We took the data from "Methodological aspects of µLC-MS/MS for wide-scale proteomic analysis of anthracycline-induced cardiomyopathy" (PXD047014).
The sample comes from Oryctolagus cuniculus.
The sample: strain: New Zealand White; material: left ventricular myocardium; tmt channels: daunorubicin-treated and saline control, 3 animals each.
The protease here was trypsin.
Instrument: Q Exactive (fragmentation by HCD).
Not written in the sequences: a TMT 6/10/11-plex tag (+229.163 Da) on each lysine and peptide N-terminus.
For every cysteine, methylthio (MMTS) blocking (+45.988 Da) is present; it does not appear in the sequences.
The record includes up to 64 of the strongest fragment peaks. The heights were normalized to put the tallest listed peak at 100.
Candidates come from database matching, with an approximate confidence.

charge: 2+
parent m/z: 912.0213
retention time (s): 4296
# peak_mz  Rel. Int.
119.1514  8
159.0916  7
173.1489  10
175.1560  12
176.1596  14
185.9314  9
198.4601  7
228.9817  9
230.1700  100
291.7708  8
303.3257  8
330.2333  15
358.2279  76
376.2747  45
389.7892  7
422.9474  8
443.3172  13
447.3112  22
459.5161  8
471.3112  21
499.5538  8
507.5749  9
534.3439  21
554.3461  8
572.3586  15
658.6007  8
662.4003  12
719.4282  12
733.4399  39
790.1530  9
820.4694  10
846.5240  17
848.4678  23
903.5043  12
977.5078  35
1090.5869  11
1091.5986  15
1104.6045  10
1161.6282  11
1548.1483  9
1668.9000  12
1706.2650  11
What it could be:
  QLTFEEIAQSAK (0.99)
Modified residues: only the fixed ones
Calculated monoisotopic mass: 1822.0242 Da
Intensity explained: 75%
Cleavages seen: 11 of 11
Neutral mass: 1822.028 Da
Order taken from the database: none
Fragment ions:
  230.17 intact tag
  330.23 a1
  358.23 b1
  376.27 y1
  443.32 a2
  447.31 y2
  471.31 b2
  534.34 y3
  554.35 b3-H2O
  572.36 b3
  662.40 y4
  719.43 b4
  733.44 y5
  820.47 a5
  846.52 y6
  848.47 b5
  903.50 prec-NH3²⁺
  977.51 b6
  1090.59 b7
  1091.60 b7 13C
  1104.60 y8
  1161.63 b8